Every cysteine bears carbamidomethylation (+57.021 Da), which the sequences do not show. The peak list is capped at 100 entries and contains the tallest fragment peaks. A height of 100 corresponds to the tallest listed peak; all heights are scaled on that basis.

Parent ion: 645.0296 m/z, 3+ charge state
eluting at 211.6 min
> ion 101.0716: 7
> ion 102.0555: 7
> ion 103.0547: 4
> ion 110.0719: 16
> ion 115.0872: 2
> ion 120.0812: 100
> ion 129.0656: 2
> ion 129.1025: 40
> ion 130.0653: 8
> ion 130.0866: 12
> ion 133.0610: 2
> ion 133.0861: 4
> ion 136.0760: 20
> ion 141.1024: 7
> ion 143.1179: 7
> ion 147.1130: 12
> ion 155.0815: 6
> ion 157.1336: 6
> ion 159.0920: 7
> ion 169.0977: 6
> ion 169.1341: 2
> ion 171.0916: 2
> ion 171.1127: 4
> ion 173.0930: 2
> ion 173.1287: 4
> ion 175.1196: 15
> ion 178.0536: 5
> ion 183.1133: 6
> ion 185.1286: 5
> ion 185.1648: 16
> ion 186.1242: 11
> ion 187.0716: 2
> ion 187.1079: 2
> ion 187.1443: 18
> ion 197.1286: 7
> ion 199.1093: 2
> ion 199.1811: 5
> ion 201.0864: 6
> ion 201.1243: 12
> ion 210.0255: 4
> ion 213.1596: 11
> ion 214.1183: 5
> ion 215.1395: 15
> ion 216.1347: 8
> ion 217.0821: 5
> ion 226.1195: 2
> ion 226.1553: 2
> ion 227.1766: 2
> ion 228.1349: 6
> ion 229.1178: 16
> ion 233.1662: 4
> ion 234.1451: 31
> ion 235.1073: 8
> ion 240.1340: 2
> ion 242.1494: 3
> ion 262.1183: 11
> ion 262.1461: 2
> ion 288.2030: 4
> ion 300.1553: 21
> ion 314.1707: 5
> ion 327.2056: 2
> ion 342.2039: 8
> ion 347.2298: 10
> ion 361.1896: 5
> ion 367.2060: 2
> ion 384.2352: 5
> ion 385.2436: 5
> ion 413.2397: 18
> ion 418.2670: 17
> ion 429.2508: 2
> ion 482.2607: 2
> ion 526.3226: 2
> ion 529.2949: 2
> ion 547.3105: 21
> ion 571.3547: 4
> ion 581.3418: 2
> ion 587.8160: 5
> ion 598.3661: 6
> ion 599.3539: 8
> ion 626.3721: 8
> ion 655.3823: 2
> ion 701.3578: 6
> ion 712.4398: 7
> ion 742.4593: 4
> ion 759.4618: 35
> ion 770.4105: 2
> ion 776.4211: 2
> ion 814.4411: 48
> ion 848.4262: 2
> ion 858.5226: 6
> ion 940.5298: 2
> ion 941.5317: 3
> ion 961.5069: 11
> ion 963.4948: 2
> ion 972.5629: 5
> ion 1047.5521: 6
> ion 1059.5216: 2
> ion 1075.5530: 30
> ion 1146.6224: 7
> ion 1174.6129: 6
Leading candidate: LNRLTTDFNVIVEALSK
Match probability: 99%
Other candidates: -
Mods: none; Formula: C86H145N23O27; Theoretical neutral mass: 1932.0680 Da; Precursor error: -0.5 ppm; Matched intensity: 72%; Bonds covered: 12 of 16; Source protein: Lupus La protein (SSB, P05455); Residues: 58-74; Protein's organism: Homo sapiens; Neutral mass: 1932.067 Da; Stretches of unproven order: L1-N2, L4-T5, T6-D7, I11-V12
Explained peaks:
102.0555 imm(E)
120.0812 imm(F)
129.1025 y1-H2O
130.0866 y1-NH3
147.1130 y1
157.1336 internal AL-CO
173.0930 internal EA-CO
185.1286 internal AL
185.1648 internal VI-CO
186.1242 internal NV-CO
187.1443 internal LT-CO
197.1286 internal LT-H2O
201.0864 internal EA
201.1243 y4-NH3(2+)
213.1596 internal VI
214.1183 internal NV
215.1395 internal LT
216.1347 y2-H2O
217.0821 internal TD
228.1349 b2
229.1178 internal VE
234.1451 y2
262.1183 internal FN
300.1553 internal VEA
314.1707 internal EAL
327.2056 internal NVI
342.2039 internal IVE
347.2298 y3
361.1896 internal FNV
367.2060 b3-NH3
384.2352 b3
413.2397 internal IVEA
418.2670 y4
529.2949 y5-H2O
547.3105 y5
581.3418 b5-NH3
587.8160 b10(2+)
598.3661 b5
759.4618 y7
814.4411 b7
858.5226 y8
961.5069 b8
972.5629 y9
1047.5521 a9
1075.5530 b9
1146.6224 a10
1174.6129 b10

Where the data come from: The sample was sourced from Homo sapiens. The protease used was trypsin. Fragmentation mode: HCD.